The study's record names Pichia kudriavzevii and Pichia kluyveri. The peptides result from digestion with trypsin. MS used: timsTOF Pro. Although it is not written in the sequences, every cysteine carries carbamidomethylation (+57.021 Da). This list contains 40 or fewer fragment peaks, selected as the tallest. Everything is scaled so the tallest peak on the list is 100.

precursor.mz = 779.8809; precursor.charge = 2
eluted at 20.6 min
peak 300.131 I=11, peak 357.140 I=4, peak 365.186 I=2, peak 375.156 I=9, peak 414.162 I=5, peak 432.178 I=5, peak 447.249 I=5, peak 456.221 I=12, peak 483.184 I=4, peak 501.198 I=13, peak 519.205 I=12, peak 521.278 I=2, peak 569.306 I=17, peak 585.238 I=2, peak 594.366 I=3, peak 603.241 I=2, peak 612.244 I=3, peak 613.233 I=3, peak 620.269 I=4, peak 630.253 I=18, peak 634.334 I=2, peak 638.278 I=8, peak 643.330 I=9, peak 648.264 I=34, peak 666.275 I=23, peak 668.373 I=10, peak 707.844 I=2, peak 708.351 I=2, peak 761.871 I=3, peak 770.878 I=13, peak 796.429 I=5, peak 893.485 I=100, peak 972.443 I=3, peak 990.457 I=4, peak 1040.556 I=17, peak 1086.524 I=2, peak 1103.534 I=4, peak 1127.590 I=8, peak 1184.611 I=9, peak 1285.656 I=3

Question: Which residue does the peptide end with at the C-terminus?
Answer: The residue is histidine (H).

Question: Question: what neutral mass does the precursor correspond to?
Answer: The calculation (m/z − 1.00728) × 2 returns 1557.747 Da.

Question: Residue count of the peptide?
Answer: 16 residues in total.

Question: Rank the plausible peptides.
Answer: {"GSETGSFPQVLGVSGH": "99%"}

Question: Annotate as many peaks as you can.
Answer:
- 300.131: y3
- 357.140: b4-H2O
- 375.156: b4
- 414.162: b5-H2O
- 432.178: b5
- 447.249: y9++
- 456.221: y5
- 501.198: b6-H2O
- 519.205: b6
- 569.306: y6
- 594.366: internal-PQVLGV
- 634.334: y13-H2O++
- 638.278: a7
- 643.330: y13++
- 648.264: b7-H2O
- 666.275: b7
- 668.373: y7
- 707.844: y14++
- 708.351: y14++ M+1
- 770.878: precursor-H2O++
- 796.429: y8
- 893.485: y9
- 972.443: b10-H2O
- 990.457: b10
- 1040.556: y10
- 1086.524: b11-NH3
- 1103.534: b11
- 1127.590: y11
- 1184.611: y12
- 1285.656: y13

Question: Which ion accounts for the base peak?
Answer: Peak m/z 893.485 -> y9: the last 9 residues (PQVLGVSGH), charge 1+.

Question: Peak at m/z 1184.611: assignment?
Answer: m/z 1184.611 is labelled y12, which refers to the last 12 residues (GSFPQVLGVSGH), charge 1+.

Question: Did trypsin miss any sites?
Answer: Missed sites: 0.

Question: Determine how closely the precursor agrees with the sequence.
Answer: Against the calculated m/z of 779.8784, the error is +3.1 ppm.